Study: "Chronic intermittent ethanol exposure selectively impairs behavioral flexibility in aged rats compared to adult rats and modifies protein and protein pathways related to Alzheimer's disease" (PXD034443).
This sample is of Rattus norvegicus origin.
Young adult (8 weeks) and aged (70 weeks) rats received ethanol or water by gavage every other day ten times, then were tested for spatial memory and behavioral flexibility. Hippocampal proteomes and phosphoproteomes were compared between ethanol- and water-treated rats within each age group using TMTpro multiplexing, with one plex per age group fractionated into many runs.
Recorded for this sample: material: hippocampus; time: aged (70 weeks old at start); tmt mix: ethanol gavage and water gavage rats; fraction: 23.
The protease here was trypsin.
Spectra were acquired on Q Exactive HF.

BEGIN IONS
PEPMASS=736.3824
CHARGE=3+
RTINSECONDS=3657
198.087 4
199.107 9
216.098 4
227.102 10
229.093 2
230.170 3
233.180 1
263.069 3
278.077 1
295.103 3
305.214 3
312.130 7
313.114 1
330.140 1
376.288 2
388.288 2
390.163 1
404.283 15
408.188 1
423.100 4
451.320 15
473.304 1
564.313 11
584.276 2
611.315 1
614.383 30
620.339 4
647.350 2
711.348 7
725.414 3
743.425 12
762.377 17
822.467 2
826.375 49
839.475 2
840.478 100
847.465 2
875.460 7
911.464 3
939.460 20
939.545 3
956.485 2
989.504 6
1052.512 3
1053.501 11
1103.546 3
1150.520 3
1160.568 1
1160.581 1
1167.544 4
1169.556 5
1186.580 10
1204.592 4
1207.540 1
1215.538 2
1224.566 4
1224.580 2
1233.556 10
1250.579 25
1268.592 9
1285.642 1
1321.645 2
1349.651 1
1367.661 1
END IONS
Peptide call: (tmtpro)-VC(cam)M(ox)DLNNTVPEYK(tmtpro)
Certainty: 99%
Alternative assignments: none
Mods: a TMTpro tag on the N-terminus, carbamidomethylation on C2, oxidation on M3 and a TMTpro tag on K13
Elemental formula: C83[13C]14H157N19[15N]4O30S2
Backbone bonds with an ion: 12 of 12
Organism: Rattus norvegicus
Precursor neutral mass: 2206.125 Da
Explained peaks:
NT-H2O internal 198.09
PE-CO internal 199.11
NT internal 216.10
PE internal 227.10
NN internal 229.09
M(ox)D internal 263.07
cleaved tag 305.21
NNT-H2O internal 312.13
NNT internal 330.14
a1 376.29
PEY internal 390.16
b1 404.28
C(cam)M(ox)D internal 423.10
y1 451.32
b2 564.31
y2 614.38
b3-CH4SO 647.35
b3 711.35
y3-H2O 725.41
y3 743.43
b4-CH4SO 762.38
y4-H2O 822.47
b4 826.38
y4 840.48
b5-CH4SO 875.46
a5 911.46
b5 939.46
y5 939.55
b6-CH4SO 989.50
b6 1053.50
b7-CH4SO 1103.55
b7-NH3 1150.52
b7 1167.54
b8-CH4SO 1204.59
b8-H2O 1250.58
b8 1268.59
b9-H2O 1349.65
b9 1367.66